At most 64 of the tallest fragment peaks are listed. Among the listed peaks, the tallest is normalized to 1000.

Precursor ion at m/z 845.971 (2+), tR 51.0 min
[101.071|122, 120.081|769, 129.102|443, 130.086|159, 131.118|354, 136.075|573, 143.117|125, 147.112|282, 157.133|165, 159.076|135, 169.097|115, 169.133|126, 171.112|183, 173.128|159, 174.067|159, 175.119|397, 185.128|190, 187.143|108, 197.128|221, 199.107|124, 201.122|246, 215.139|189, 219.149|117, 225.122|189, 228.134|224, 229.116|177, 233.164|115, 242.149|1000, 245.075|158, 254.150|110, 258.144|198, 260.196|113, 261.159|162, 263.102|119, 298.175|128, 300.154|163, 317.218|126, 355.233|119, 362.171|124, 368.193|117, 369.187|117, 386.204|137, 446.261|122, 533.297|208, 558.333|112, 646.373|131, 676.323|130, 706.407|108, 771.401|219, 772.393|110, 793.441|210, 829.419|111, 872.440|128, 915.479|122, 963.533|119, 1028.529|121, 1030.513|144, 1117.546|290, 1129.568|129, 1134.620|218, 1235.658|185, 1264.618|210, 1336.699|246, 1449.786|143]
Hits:
* LQLTTGNGLFLSEGLK, 99%
Calculated mass: 1689.9301 Da
Precursor neutral mass: 1689.927 Da
Peptide ends: one end was not made by the enzyme
Assigned peaks:
| m/z | ion |
|---|---|
| 147.112 | y(1) |
| 260.196 | y(2) |
| 317.218 | y(3) |
| 446.261 | y(4) |
| 533.297 | y(5) |
| 646.373 | y(6) |
| 793.441 | y(7) |
| 963.533 | y(9) |
| 1134.620 | y(11) |
| 1235.658 | y(12) |
| 1336.699 | y(13) |
| 1449.786 | y(14) |
| 242.149 | b(2) |
| 355.233 | b(3) |
| 129.102 | y(1)-H2O |
| 130.086 | y(1)-NH3 |
| 225.122 | b(2)-NH3 |
| 1028.529 | b(10)-NH3 |
| 300.154 | int EGL |
| 101.071 | Imm-Q |
| 120.081 | Imm-F |

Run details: Species of origin: Homo sapiens. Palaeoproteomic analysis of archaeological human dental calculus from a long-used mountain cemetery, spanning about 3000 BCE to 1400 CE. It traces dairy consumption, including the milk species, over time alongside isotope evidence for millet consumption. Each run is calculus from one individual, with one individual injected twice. Sample details: material: dental calculus; extract: EDTA demineralization, FASP tryptic digest. The peptides result from digestion with trypsin. MS/MS acquired on Q Exactive HF.